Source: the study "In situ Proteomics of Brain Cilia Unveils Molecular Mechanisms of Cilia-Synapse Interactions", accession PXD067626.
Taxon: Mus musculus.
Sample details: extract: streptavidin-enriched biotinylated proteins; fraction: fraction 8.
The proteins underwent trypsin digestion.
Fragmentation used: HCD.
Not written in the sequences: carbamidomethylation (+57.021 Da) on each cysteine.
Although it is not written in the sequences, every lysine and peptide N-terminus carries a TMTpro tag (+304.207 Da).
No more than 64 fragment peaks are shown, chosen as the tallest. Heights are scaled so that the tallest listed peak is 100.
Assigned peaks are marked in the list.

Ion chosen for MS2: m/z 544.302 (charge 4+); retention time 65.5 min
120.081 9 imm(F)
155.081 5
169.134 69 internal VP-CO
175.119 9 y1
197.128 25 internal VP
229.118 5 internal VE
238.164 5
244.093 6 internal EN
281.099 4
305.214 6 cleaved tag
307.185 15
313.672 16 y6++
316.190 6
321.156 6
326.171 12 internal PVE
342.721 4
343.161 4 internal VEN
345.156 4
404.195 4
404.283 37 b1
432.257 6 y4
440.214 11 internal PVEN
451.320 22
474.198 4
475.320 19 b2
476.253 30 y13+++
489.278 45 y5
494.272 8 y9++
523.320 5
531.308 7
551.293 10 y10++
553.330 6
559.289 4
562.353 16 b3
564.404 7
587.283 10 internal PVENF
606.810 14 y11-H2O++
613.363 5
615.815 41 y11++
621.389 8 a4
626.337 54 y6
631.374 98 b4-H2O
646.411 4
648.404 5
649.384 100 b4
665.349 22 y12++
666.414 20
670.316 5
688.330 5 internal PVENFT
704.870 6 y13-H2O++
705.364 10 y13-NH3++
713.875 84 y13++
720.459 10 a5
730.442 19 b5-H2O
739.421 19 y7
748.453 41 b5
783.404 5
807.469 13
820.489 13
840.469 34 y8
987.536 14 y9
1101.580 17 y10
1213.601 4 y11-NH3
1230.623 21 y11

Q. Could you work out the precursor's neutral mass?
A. 2173.179 Da, i.e. (m/z − 1.00728) × 4.

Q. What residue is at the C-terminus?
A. R (arginine).

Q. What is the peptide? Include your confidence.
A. VASSVPVENFTIHGGLSR
Confidence: firm
Not ruled out: nothing close